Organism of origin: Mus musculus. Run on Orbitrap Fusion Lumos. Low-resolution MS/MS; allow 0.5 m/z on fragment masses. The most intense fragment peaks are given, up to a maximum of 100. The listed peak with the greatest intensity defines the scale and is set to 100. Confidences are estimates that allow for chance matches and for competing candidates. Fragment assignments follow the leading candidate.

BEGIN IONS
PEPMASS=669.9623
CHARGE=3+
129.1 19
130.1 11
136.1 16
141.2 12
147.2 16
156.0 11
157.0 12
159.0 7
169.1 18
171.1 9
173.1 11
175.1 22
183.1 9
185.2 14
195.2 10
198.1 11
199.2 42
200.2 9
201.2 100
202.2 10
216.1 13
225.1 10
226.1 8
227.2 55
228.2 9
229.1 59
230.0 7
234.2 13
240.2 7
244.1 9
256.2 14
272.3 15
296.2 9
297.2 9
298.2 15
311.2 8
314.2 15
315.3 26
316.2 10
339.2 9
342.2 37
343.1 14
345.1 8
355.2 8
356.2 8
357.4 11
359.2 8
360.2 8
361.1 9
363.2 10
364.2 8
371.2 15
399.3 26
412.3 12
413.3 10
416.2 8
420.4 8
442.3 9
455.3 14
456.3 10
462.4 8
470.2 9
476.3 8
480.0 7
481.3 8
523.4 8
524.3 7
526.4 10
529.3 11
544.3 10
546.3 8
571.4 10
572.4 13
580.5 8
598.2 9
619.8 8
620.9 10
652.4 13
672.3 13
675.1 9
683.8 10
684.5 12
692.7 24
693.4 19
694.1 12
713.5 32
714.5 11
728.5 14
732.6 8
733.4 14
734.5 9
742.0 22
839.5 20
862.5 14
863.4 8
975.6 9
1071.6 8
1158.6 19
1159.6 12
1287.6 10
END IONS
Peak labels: 147.2 -> y1 +K; 234.2 -> y2 +S; 371.2 -> y3 +H; 442.3 -> y4 +A; 529.3 -> y5 +S; 713.5 -> y7 +PS; 357.4 -> y7²⁺; 742.0 -> y14²⁺; 229.1 -> b2 +DI; 342.2 -> b3 +I; 455.3 -> b4 +L; 526.4 -> b5 +A; 839.5 -> b8 +PES; 1071.6 -> b10 +CE; 129.1 -> y1-H2O; 216.1 -> y2-H2O; 728.5 -> y15-H3PO4²⁺; 201.2 -> a2; 314.2 -> a3; 714.5 -> y7 M+1
Possible peptides:
* DIILAPESCEGS[Phospho]PSSAHSK	0.85
* DIILAPES[Phospho]CEGSPSSAHSK	0.10
The fragments leave the site open.
Modified residues: phosphorylation on S12
Chemical formula: C80H131N22O34PS
Monoisotopic mass: 2006.8656 Da
Bond coverage: 12 of 18
From protein: Lethal(2) giant larvae protein homolog 1 (Llgl1, Q80Y17)
Order taken from the database: D1-I2, P6-S8, C9-E10, G11-S12, P13-S14